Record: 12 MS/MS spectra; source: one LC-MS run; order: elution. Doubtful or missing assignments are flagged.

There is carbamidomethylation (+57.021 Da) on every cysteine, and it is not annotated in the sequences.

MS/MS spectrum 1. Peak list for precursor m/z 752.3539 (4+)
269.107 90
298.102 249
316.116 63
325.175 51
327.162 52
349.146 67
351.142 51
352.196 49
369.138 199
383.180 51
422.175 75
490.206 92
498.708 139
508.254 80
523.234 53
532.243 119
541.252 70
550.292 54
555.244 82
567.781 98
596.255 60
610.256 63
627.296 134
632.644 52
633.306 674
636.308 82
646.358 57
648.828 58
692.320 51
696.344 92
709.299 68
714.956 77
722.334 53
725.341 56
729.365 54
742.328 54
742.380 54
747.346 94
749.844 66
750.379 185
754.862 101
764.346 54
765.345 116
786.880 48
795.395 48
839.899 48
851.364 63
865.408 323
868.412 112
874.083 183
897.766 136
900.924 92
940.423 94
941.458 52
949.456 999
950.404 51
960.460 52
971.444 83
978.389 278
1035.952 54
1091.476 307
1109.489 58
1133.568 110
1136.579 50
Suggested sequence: EGEASQQHEIPAGTYHHPEASTVSNTTK (confidence 0.90)
Modified residues: none
Share of listed intensity explained: 57%
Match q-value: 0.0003
Measured neutral mass: 3005.386 Da
Ion assignments: 949.46 y18^2, 633.31 y18^3, 865.41 y16^2, 1091.48 b10-H2O, 978.39 b9-H2O, 298.10 b3-H2O, 369.14 b4-H2O, 874.08 y24^3, 498.71 b9^2, 897.77 y25^3, 567.78 y11^2, 696.34 y13-NH3^2, 900.92 y17^2, 555.24 b10^2, 636.31 y12^2, 508.25 internal-QHEI, 316.12 b3, 1109.49 b10, 550.29 y5, 325.18 y6^2

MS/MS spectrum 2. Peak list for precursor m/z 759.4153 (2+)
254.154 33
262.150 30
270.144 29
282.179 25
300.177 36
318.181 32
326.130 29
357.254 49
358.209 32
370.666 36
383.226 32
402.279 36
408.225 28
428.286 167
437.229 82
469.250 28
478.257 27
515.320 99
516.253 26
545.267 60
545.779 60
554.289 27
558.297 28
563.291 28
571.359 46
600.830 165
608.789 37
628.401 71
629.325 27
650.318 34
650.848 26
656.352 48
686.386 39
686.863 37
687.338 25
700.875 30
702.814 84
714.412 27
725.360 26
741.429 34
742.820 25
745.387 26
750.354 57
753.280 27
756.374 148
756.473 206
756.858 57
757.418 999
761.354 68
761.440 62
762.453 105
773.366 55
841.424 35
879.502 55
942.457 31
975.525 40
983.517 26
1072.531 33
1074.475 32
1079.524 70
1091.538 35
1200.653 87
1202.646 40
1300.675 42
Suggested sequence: FGLPSHNHLSPIAK (confidence 0.90)
Modified residues: none
Share of listed intensity explained: 21%
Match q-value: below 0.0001
Measured neutral mass: 1516.816 Da
Ion assignments: 428.29 y4, 600.83 y11^2, 515.32 y5, 1200.65 y11, 628.40 y6, 545.78 b10^2, 879.50 y8, 1300.68 b12, 1072.53 b10-H2O, 318.18 b3, 650.85 b12^2, 282.18 internal-PIA

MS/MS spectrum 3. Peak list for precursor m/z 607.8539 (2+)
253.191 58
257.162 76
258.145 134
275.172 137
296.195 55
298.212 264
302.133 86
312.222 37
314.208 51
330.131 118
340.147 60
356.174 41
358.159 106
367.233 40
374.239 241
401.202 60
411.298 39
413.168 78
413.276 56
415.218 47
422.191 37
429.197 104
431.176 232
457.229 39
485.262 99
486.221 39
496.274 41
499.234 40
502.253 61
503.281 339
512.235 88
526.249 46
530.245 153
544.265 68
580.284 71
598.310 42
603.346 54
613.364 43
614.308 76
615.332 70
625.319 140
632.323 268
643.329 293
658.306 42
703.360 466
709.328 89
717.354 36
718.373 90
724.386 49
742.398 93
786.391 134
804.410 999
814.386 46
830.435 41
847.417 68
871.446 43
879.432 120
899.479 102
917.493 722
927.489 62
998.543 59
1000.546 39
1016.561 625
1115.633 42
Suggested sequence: VVVLTAEEVQK (confidence 0.99)
Modified residues: none
Share of listed intensity explained: 69%
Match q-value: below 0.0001
Measured neutral mass: 1213.693 Da
Ion assignments: 804.41 y7, 917.49 y8, 1016.56 y9, 703.36 y6, 503.28 y4, 632.32 y5, 298.21 b3, 374.24 y3, 431.18 internal-TAEE, 275.17 y2, 786.39 y7-H2O, 258.15 y2-NH3, 330.13 internal-AEE, 358.16 internal-EEV, 429.20 internal-AEEV, 899.48 y8-H2O, 302.13 internal-TAE, 257.16 y2-H2O, 614.31 y5-H2O, 340.15 internal-EEV-H2O, 998.54 y9-H2O, 413.28 internal-VVLT, 296.20 internal-VLT-H2O, 314.21 internal-VLT, 415.22 internal-LTAE, 1115.63 y10, 411.30 b4, 486.22 internal-EEVQ

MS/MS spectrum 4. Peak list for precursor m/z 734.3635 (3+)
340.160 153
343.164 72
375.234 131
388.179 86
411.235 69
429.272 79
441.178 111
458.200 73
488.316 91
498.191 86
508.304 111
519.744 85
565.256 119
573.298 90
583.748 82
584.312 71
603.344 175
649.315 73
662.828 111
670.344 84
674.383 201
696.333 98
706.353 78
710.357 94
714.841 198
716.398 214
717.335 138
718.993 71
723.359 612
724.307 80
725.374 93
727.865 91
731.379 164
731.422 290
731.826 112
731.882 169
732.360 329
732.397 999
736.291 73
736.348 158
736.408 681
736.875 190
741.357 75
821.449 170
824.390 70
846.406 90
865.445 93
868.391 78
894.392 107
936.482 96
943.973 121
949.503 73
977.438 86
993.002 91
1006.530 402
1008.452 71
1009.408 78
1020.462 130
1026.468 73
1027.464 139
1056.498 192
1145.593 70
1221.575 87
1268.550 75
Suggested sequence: SEVEERPTQPTIGQEEMLK (confidence 0.60); anything else (confidence 0.40)
Measured neutral mass: 2200.069 Da
Ion assignments: 1056.50 b9, 993.00 y17^2, 727.87 y13-NH3^2, 573.30 y10^2, 519.74 b9-H2O^2, 649.32 y5, 1145.59 y10

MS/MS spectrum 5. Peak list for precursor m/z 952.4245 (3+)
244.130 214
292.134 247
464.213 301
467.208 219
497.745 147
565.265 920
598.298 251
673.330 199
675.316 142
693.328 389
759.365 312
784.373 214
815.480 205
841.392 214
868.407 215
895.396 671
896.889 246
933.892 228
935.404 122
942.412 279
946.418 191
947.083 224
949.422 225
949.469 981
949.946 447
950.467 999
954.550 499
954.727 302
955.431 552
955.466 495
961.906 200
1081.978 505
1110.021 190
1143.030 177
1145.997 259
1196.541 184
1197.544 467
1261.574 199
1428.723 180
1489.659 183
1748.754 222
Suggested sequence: TAYQTQELENFYMENPHPTEEQR (confidence 0.60); anything else (confidence 0.40)
Measured neutral mass: 2854.252 Da
Ion assignments: 565.27 b5, 1081.98 y17^2, 693.33 b6, 759.37 y6, 464.21 b4, 1146.00 y18^2, 1748.75 b14, 946.42 precursor-H2O^3, 1196.54 y19^2, 675.32 b6-H2O

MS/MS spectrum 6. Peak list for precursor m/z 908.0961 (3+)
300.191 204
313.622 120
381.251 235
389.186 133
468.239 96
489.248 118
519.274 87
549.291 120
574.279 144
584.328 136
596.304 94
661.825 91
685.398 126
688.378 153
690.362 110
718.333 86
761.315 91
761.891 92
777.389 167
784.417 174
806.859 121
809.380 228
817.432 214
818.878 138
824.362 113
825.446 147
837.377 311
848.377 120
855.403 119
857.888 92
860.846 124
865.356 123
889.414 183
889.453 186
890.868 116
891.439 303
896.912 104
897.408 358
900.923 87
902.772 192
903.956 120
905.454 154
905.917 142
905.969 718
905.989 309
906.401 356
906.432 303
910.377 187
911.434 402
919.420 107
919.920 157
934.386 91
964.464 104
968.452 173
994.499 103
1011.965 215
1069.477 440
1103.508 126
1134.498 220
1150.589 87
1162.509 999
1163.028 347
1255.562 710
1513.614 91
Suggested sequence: LVSVGEDSVENSDAEMLKSDEELAR (confidence 0.90)
Modified residues: none
Share of listed intensity explained: 27%
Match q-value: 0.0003
Measured neutral mass: 2721.266 Da
Ion assignments: 1162.51 y21^2, 1255.56 y23^2, 1069.48 y19^2, 837.38 y23^3, 381.25 b4-H2O, 1011.97 y18^2, 300.19 b3, 968.45 y17^2, 596.30 y10^2

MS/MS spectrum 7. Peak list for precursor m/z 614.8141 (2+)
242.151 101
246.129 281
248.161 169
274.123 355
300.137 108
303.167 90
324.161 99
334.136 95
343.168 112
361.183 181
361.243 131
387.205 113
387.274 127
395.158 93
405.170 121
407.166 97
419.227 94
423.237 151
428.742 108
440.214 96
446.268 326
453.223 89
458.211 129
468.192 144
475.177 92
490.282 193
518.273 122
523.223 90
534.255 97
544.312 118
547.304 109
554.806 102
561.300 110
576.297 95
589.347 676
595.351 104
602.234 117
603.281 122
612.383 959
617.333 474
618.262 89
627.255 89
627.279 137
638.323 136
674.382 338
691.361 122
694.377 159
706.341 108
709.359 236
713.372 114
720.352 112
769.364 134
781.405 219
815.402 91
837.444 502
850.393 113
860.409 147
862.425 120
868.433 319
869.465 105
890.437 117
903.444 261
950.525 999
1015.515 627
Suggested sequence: NVFSSFGEITK (confidence 0.99)
Modified residues: none
Share of listed intensity explained: 18%
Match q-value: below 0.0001
Measured neutral mass: 1227.614 Da
Ion assignments: 1015.52 y9, 868.43 y8, 781.41 y7, 490.28 y4, 361.18 b3, 248.16 y2, 694.38 y6, 361.24 y3, 343.17 b3-H2O, 547.30 y5

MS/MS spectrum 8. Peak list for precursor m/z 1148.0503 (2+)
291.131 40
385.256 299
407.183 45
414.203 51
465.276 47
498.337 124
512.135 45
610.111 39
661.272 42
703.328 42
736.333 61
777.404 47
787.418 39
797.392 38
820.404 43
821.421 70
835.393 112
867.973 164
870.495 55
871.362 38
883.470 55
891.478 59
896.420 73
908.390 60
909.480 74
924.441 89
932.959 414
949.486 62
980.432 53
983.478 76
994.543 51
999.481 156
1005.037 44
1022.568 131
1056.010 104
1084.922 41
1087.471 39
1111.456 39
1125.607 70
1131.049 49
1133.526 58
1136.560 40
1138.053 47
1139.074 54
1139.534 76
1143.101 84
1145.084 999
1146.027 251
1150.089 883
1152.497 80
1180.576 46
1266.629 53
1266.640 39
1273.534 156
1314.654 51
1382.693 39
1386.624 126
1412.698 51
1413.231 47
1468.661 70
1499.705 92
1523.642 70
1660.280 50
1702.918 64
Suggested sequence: GGASGPQQILIEGPLCEDYYK (confidence 0.90)
Modified residues: only the fixed ones
Share of listed intensity explained: 12%
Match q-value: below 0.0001
Measured neutral mass: 2294.086 Da
Ion assignments: 1273.53 y10, 1022.57 b11, 1386.62 y11, 1499.71 y12, 983.48 y16^2, 1139.53 precursor-NH3^2, 909.48 b10, 891.48 b10-H2O, 1087.47 y8

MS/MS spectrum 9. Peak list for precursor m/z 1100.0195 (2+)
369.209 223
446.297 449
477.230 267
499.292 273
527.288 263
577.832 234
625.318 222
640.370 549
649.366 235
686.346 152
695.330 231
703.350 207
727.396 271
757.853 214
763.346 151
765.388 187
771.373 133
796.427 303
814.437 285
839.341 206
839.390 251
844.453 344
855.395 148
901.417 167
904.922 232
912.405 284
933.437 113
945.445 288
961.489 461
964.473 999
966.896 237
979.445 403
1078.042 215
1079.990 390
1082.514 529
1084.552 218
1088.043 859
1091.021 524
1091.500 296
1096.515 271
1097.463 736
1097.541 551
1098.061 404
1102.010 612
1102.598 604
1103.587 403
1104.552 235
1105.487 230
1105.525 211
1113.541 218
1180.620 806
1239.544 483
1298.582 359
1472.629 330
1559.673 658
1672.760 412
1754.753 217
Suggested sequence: AVAGDLLSSSSDDADFSDSVLK (confidence 0.90)
Modified residues: none
Share of listed intensity explained: 32%
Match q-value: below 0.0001
Measured neutral mass: 2198.024 Da
Ion assignments: 964.47 y9-NH3, 1559.67 y15, 640.37 b7, 1091.02 precursor-H2O^2, 446.30 y4, 1672.76 y16, 979.45 y19^2, 1298.58 y12, 1472.63 y14, 796.43 b9-H2O, 1091.50 precursor-NH3^2, 814.44 b9, 1096.52 y10, 727.40 b8, 527.29 b6

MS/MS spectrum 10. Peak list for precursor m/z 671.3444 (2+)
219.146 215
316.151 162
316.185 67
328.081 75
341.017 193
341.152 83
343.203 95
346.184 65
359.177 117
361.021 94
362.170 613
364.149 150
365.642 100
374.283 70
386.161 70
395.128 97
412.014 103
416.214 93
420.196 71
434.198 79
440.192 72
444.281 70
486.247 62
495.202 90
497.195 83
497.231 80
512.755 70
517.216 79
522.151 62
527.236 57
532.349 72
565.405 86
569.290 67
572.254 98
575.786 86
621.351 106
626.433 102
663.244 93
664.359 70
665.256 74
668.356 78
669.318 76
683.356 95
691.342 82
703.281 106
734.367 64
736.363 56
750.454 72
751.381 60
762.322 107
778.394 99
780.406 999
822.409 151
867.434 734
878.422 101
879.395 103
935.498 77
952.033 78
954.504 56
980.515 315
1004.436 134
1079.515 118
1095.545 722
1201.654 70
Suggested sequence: FVDISPFVFDR (confidence 0.99)
Modified residues: none
Share of listed intensity explained: 44%
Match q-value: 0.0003
Measured neutral mass: 1340.674 Da
Ion assignments: 780.41 y6, 867.43 y7, 1095.55 y9, 362.17 b3, 980.52 y8, 219.15 a2, 316.15 internal-DIS, 683.36 y5

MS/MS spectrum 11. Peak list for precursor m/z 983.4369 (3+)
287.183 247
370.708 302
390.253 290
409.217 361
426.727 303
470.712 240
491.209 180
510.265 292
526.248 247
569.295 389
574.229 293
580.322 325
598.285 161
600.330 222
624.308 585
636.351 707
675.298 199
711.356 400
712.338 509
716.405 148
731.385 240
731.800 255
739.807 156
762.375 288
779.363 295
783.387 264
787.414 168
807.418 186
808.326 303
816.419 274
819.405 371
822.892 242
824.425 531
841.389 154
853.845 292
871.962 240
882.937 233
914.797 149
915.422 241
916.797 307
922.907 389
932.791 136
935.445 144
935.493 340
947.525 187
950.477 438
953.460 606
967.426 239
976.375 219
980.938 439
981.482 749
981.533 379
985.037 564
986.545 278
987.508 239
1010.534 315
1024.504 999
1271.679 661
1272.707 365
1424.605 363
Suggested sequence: MPGLVAGDSSFMDDGEDSLAELSNTSFR (confidence 0.90)
Modified residues: none
Share of listed intensity explained: 21%
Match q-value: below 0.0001
Measured neutral mass: 2947.289 Da
Ion assignments: 1024.50 y9, 953.46 y8, 624.31 y5, 824.43 y7, 569.30 y10^2, 409.22 y3, 510.27 y4, 915.42 b10, 935.45 y8-H2O

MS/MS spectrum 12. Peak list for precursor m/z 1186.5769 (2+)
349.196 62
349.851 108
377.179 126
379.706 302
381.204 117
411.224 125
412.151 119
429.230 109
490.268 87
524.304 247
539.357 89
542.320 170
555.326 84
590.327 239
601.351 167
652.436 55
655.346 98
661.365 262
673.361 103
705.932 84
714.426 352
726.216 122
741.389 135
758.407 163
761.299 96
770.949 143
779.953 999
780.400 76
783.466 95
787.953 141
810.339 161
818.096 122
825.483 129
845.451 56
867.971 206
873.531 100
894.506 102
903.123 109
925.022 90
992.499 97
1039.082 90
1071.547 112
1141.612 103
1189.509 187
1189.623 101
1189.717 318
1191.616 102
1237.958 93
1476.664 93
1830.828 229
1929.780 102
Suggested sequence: DILSIPVSAAAFDYVFDM[Oxidation]EPR (confidence 0.90)
Modified residues: oxidation on M18
Share of listed intensity explained: 16%
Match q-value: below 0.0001
Measured neutral mass: 2371.139 Da
Ion assignments: 524.30 b5-H2O, 1830.83 y16, 542.32 b5, 810.34 y6, 825.48 b8, 411.22 b4-H2O, 429.23 b4, 1476.66 y12

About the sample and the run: The sample derives from Arabidopsis thaliana. The sample: extract: IgG bead affinity purification, in-gel tryptic digest. The proteins had been digested by trypsin. MS used: maXis.